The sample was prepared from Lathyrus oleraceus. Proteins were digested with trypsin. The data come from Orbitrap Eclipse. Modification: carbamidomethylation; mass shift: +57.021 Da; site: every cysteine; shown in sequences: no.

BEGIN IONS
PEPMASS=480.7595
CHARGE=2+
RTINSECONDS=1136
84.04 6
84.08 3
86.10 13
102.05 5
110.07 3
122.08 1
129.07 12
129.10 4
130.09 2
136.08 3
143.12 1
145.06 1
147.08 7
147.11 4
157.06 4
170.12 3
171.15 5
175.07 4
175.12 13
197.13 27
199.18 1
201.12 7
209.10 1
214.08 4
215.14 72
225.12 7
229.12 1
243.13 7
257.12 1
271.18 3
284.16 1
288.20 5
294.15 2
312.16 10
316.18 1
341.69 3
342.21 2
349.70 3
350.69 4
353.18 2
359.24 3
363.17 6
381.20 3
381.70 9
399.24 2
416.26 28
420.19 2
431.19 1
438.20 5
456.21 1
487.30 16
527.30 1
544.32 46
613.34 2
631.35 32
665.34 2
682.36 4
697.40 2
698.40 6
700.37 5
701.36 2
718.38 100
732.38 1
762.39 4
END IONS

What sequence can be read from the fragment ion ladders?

Precursor (2+) at m/z 480.7595: neutral mass 959.504 Da.

y ladder from the C-terminus, baseline water + proton = 19.018:
y1 175.12: +156.10 = R
y2 288.20: +113.08 = L/I
y3 359.24: +71.04 = A
y4 416.26: +57.02 = G
y5 487.30: +71.04 = A
y6 544.32: +57.02 = G
y7 631.35: +87.03 = S
y8 718.38: +87.03 = S
Beyond the last y ion, up to the whole peptide (MH+): 242.13 = possibly E + L/I, or K + N

Together the steps give [242.13 Da]SSGAGALR, with each open stretch written as its mass. Leu and Ile weigh the same, so both are written L.

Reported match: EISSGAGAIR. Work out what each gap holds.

- EI: calculated 242.127, observed 242.13
Its calculated mass is 959.504 Da, and the precursor gives 959.504.

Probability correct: 99%
Fragment ions:
* 84.04 = imm. E-H2O
* 86.10 = imm. L/I
* 102.05 = a_1+
* 129.07 = internal GA
* 145.06 = internal SG
* 147.08 = internal SS-CO
* 157.06 = internal SS-H2O
* 175.07 = internal SS
* 175.12 = y_1+
* 201.12 = internal IS
* 215.14 = a_2+
* 225.12 = b_2-H2O+
* 243.13 = b_2+
* 257.12 = internal GAGA
* 271.18 = y_2-NH3+
* 288.20 = y_2+
* 312.16 = b_3-H2O+
* 316.18 = y_7++
* 342.21 = y_3-NH3+
* 350.69 = y_8-H2O++
* 359.24 = y_3+
* 399.24 = y_4-NH3+
* 416.26 = y_4+
* 456.21 = b_5-H2O+
* 487.30 = y_5+
* 527.30 = y_6-NH3+
* 544.32 = y_6+
* 613.34 = y_7-H2O+
* 631.35 = y_7+
* 700.37 = y_8-H2O+
* 701.36 = y_8-NH3+
* 718.38 = y_8+